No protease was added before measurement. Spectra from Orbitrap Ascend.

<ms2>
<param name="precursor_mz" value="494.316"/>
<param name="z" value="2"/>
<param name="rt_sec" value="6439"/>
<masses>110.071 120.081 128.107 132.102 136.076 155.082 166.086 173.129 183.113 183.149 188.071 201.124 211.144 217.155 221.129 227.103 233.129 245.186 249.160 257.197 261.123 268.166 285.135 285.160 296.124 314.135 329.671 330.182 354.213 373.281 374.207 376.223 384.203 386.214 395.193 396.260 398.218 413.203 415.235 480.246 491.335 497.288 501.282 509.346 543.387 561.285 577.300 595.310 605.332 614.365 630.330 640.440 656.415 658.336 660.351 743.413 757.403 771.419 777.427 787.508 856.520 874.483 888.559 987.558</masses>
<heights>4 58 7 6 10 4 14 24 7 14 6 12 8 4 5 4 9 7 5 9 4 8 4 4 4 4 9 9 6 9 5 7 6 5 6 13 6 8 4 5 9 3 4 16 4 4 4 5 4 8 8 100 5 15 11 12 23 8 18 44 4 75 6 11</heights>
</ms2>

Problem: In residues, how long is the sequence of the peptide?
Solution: The peptide has 9 residues.

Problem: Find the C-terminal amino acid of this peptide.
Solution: L/I, that is, leucine or isoleucine.

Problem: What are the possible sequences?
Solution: VTFPGIKLI, probability 0.99

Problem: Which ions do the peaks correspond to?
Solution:
| m/z | ion |
|---|---|
| 640.440 | y6 |
| 120.081 | imm F |
| 787.508 | y7 |
| 173.129 | a2 |
| 509.346 | int. PGIKL |
| 396.260 | int. PGIK |
| 201.124 | b2 |
| 330.182 | b3-H2O |
| 373.281 | y3 |
| 268.166 | int. PGI |
| 183.113 | b2-H2O |
| 245.186 | y2 |
| 888.559 | y8 |
| 132.102 | y1 |
| 543.387 | y5 |
| 415.235 | int. FPGI |

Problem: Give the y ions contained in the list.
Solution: y1, y2, y3, y5, y6, y7 and y8.